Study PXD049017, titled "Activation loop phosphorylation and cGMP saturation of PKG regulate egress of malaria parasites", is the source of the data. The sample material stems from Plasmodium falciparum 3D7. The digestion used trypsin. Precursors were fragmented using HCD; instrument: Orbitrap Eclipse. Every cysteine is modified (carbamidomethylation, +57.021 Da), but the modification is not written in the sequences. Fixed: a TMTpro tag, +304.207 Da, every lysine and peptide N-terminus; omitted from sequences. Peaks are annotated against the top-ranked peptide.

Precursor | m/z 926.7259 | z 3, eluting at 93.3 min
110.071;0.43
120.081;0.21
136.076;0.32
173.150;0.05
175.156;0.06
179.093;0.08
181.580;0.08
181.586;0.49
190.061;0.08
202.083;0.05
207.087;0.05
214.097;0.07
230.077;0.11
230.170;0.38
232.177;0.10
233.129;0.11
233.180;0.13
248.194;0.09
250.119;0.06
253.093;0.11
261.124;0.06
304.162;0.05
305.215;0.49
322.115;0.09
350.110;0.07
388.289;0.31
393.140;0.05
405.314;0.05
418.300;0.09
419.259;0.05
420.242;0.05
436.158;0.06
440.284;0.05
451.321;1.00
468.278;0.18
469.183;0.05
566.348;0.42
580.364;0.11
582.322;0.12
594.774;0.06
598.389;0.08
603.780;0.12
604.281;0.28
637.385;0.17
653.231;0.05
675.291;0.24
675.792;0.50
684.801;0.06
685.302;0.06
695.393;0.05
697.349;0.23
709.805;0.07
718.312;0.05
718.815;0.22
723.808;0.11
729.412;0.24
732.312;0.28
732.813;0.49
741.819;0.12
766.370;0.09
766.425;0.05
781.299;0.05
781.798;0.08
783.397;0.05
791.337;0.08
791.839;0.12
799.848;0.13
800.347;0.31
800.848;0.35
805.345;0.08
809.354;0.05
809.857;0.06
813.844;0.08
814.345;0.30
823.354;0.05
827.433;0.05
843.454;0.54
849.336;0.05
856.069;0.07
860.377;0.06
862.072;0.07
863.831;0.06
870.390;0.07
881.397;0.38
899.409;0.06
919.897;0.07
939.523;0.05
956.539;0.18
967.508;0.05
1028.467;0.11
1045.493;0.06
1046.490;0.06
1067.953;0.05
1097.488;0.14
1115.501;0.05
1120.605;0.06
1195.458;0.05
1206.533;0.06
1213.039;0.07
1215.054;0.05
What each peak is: 451.321 y_1, 566.348 y_2, 729.412 y_3, 843.454 y_4, 956.539 y_5, 468.278 b_1, 582.322 b_2, 697.349 b_3, 766.370 b_4-H3PO4, 881.397 b_5-H3PO4, 1028.467 b_6-H3PO4, 1195.458 b_7-H3PO4, 781.299 b_10-H3PO4(2+), 440.284 a_1, 393.140 int. DNY, 110.071 immonium H, 120.081 immonium F, 136.076 immonium Y, 305.215 cleaved tag, 781.798 b_10-H3PO4(2+) M+1
First choice: YNDS[Phospho]DFS[Phospho]HDNYINYDK (confidence 0.80); else YNDS[Phospho]DFSHDNY[Phospho]INYDK (confidence 0.10); else YNDSDFS[Phospho]HDNY[Phospho]INYDK (confidence 0.05)
Protein's organism: Plasmodium falciparum | Measured neutral mass: 2777.156 Da